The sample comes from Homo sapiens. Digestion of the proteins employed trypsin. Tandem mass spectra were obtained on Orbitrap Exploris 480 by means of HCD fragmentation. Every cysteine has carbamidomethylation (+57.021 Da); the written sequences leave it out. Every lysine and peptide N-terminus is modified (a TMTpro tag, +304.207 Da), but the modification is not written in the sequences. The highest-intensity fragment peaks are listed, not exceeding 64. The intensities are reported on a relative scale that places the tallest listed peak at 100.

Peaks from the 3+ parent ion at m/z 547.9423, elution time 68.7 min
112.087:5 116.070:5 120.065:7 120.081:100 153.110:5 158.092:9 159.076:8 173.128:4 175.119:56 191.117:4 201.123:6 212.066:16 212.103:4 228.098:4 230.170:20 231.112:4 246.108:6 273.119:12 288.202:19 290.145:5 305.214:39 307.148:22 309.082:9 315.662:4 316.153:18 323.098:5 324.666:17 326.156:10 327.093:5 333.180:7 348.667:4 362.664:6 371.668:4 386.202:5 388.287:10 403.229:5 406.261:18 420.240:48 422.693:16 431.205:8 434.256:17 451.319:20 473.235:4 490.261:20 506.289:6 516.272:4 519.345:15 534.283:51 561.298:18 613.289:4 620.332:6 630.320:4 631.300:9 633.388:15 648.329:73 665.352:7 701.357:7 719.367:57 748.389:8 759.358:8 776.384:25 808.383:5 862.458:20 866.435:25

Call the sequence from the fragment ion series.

Charge 3+ and m/z 547.9423 put the neutral mass of the precursor at 1640.805 Da.

Start at 19.018 (water plus a proton) and follow the y series from the C-terminus:
y1 175.119: +156.101 = R
y2 290.145: +115.026 = D
y3 403.229: +113.084 = L/I
y4 490.261: +87.032 = S
y5 561.298: +71.037 = A
y7 719.367: +158.069 = possibly A + S, or G + T (order not shown)
y8 866.435: +147.068 = F
From the last y ion to the intact peptide (MH+): 775.38 = residues not identified by this step

b-ion series, N-terminus onward, starting at 1.007 (a proton):
b1 420.240: +419.233 = D with the terminal +304.21
b2 534.283: +114.043 = N
b3 648.329: +114.046 = N
b4 776.384: +128.055 = Q

The steps fix DNNQF<158.069>ASLDR, where a mass stands for residues that they leave open. I and L are not distinguished.

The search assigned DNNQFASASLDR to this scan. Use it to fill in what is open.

AS accounts for the 158.069 gap (calc. 158.069).
Peptide mass: 1640.808 Da (calculated).

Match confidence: 0.99
Interpreted peaks: 112.087 immonium R-17 | 120.081 immonium F | 158.092 y1-17 | 159.076 AS internal | 173.128 SL-28 internal | 175.119 y1 | 201.123 SL internal | 228.098 SAS-18 internal | 246.108 SAS internal | 273.119 y2-17 | 290.145 y2 | 305.214 intact tag | 315.662 y6-18^2 | 316.153 y6-17^2 | 324.666 y6^2 | 386.202 y3-17 | 403.229 y3 | 420.240 b1 | 473.235 y4-17 | 490.261 y4 | 506.289 a2 | 516.272 b2-18 | 534.283 b2 | 561.298 y5 | 620.332 a3 | 630.320 b3-18 | 631.300 b3-17 | 648.329 b3 | 701.357 y7-18 | 719.367 y7 | 748.389 a4 | 759.358 b4-17 | 776.384 b4 | 866.435 y8